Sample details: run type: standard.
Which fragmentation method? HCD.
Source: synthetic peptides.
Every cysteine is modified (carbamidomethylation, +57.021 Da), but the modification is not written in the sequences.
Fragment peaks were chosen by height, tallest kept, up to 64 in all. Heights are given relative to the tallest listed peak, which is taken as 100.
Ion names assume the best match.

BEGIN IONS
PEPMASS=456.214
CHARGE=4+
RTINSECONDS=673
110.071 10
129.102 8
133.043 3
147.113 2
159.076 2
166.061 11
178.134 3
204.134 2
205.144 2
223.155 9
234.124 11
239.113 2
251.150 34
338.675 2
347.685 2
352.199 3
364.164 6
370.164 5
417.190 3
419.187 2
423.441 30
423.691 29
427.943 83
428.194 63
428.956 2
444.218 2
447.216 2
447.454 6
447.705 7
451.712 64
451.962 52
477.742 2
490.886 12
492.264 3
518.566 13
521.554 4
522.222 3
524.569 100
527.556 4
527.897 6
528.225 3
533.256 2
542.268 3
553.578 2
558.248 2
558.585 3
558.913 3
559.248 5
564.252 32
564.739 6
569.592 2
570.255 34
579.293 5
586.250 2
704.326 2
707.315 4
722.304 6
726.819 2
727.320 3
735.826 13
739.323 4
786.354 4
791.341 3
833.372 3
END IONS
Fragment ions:
y13^3	524.569
y14^4	427.943
precursor-18^4	451.712
y14^4 M+1	428.194
precursor-17^4	451.962
y14^3	570.255
b2	251.150
y12^2	735.826
y12^3	490.886
H immonium	110.071
a2	223.155
y1-18	129.102
y3	364.164
y9^2	564.739
y6^2	370.164
y5	579.293
b14^3	559.248
y11^2	707.315
y13^2	786.354
y6	739.323
b9^2	542.268
C(cam) immonium	133.043
y4	492.264
y12-17^2	727.320
b3	352.199
b9-18^2	533.256
HT internal	239.113
y1	147.113
TG internal	159.076
y12-18^2	726.819
b6-18^2	338.675
TGER internal	444.218
b6^2	347.685
b8^2	477.742
y2	204.134
Candidate peptides:
  LHTGERPYECSKCGK	0.99
Mods: only the fixed ones
Formula: C75H120N24O25S2
Calculated mass: 1820.8298 Da
Share of listed intensity explained: 74%
Bond coverage: 12 of 14
Order taken from the database: E5-R6, P7-Y8